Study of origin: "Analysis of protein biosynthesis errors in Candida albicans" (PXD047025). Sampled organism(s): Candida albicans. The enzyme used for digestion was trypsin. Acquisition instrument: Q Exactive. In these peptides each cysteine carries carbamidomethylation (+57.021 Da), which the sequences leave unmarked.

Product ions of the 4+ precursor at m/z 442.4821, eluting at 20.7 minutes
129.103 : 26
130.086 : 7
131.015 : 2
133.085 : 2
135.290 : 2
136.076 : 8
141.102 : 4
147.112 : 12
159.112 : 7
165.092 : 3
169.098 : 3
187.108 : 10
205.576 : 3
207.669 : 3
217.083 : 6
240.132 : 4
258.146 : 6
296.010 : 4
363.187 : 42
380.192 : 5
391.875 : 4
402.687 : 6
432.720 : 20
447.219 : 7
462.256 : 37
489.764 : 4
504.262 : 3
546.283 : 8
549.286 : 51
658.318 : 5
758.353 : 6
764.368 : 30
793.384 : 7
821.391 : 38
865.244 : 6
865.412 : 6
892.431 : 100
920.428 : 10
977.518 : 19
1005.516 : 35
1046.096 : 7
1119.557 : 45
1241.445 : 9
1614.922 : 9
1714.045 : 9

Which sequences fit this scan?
{"KATDGGPHGAINVSVSEK": "near certain, 99%"}

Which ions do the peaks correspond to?
y1+ at 147.112; y3+ at 363.187; y4+ at 462.256; y5+ at 549.286; b8+ at 764.368; b9+ at 821.391; b10+ at 892.431; b11+ at 1005.516; b12+ at 1119.557; y1-H2O+ at 129.103; y1-NH3+ at 130.086; y2-H2O+ at 258.146; b9-NH3++ at 402.687; a11+ at 977.518; int. VS-CO at 159.112; int. VS-H2O at 169.098; int. VS at 187.108; int. TD at 217.083

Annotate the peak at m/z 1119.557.
Peak m/z 1119.557 -> b12+: the first 12 residues (KATDGGPHGAIN), charge 1+.

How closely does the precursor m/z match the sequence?
Theory gives m/z 442.4812; the error is then +1.9 ppm.

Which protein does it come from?
Alcohol dehydrogenase 1 (ADH1, P43067), residues 236 to 253; number of other genes with the same peptide: 1.